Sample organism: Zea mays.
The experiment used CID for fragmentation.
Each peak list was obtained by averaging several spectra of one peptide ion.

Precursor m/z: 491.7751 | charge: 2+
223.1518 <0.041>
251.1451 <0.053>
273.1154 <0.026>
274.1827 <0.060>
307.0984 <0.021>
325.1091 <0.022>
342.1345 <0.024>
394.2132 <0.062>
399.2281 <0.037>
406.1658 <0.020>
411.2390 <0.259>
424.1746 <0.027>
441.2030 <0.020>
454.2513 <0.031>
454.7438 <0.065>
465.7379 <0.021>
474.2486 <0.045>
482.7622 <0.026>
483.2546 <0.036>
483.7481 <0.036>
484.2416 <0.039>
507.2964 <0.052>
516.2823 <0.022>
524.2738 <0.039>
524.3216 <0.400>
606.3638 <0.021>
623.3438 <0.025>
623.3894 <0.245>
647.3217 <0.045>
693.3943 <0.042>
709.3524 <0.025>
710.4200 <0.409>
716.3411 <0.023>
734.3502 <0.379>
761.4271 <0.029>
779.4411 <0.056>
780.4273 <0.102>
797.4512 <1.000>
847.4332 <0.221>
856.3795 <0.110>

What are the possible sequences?
GQSSVIHVR (99%)

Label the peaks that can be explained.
[(223.1518, "internal IH-28"), (251.1451, "internal IH"), (273.1154, "b3"), (274.1827, "y2"), (342.1345, "b4-18"), (394.2132, "y3-17"), (399.2281, "y7^2"), (411.2390, "y3"), (441.2030, "b5-18"), (454.2513, "y8-18^2"), (454.7438, "y8-17^2"), (482.7622, "precursor-18^2"), (483.2546, "precursor-17^2"), (483.7481, "precursor-17^2 iso1"), (484.2416, "precursor-17^2 iso2"), (507.2964, "y4-17"), (524.3216, "y4"), (606.3638, "y5-17"), (623.3894, "y5"), (693.3943, "y6-17"), (709.3524, "b7"), (710.4200, "y6"), (779.4411, "y7-18"), (780.4273, "y7-17"), (797.4512, "y7")]

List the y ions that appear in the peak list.
y2, y3, y4, y5, y6 and y7.

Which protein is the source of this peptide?
1-acyl-sn-glycerol-3-phosphate acyltransferase PLS1 (PLS1, Q41745), residues 243 to 251.

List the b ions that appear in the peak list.
b3 and b7.

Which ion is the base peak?
mz=797.4512; ion=y7; description=the last 7 residues (SSVIHVR), charge 1+